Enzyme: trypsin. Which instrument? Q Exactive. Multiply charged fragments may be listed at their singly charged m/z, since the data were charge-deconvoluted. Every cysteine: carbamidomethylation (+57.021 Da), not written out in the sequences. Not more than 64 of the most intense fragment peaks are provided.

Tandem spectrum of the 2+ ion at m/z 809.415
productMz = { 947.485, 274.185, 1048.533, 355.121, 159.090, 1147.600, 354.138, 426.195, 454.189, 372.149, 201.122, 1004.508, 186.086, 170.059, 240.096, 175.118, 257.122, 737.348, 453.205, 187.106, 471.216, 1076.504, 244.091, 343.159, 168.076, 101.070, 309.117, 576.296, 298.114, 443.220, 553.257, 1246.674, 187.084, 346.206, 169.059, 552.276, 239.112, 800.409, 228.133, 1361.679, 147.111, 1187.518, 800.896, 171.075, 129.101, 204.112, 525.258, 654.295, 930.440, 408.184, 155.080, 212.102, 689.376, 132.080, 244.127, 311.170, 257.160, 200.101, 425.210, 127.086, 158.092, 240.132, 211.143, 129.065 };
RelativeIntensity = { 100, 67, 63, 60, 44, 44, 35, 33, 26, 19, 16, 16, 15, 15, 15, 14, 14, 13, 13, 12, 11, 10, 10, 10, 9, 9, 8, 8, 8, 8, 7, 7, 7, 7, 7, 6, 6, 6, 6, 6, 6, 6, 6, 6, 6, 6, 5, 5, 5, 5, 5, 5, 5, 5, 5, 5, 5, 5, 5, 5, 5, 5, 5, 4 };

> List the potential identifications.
{"QGADVVTPIYQGDVR": 0.99}

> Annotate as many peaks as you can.
  101.070 a1
  129.065 GA internal
  158.092 a2
  168.076 b2-H2O
  169.059 b2-NH3
  175.118 y1
  186.086 b2
  201.122 VT internal
  211.143 PI internal
  239.112 b3-H2O
  240.096 b3-NH3
  244.091 GAD internal
  257.122 b3
  257.160 y2-NH3
  274.185 y2
  343.159 GADV internal
  354.138 b4-H2O
  355.121 b4-NH3
  372.149 b4
  443.220 a5
  453.205 b5-H2O
  454.189 b5-NH3
  471.216 b5
  552.276 b6-H2O
  553.257 b6-NH3
  737.348 y6
  800.409 parent-H2O 2+
  800.896 parent-NH3 2+
  947.485 y8
  1048.533 y9
  1147.600 y10
  1246.674 y11

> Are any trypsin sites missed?
No missed cleavages.

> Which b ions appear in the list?
b2, b3, b4 and b5.